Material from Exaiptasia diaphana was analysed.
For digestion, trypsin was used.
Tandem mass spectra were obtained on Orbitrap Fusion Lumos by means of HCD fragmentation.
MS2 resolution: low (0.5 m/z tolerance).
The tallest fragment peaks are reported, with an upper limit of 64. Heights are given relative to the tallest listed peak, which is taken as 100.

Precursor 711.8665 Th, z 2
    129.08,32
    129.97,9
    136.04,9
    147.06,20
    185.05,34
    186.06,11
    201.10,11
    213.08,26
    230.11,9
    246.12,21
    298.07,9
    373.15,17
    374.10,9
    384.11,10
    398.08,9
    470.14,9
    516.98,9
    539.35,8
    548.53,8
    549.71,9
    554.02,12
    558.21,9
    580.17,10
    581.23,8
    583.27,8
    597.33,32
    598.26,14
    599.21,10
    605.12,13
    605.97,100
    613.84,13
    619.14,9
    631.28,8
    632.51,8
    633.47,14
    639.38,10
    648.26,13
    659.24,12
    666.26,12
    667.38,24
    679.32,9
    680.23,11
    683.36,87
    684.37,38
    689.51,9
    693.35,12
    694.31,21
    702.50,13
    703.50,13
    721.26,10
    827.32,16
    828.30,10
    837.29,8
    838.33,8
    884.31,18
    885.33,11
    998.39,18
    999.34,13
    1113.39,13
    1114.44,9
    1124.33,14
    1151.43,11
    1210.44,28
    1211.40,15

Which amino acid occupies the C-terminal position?
Lysine, symbol K.

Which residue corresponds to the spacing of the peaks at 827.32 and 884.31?
Observed 56.99, residue mass 57.02, matched to glycine (G).

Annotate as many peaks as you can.
y1 +K at 147.06 | y3 +PE at 373.15 | y5 +AN at 558.21 | y6 +T at 659.24 | y8 +PA at 827.32 | y9 +G at 884.31 | y10 +N at 998.39 | y11 +D at 1113.39 | y12 +P at 1210.44 | y12^2 at 605.97 | b2 +VI at 213.08 | b7 at 693.35 | y1-18 at 129.08 | y4-17 at 470.14 | a2 at 185.05 | y8 M+1 at 828.30 | y9 M+1 at 885.33 | y10 M+1 at 999.34 | y11 M+1 at 1114.44 | y12 M+1 at 1211.40

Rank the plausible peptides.
VIPDNGPATANPEK
Match confidence: very strong, 99%
Could also be: -

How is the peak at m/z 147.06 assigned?
At m/z 147.06: y1, corresponding to the last residue (K), charge 1+.

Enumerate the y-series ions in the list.
y1, y3, y5, y6, y8, y9, y10, y11 and y12.

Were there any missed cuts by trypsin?
Zero.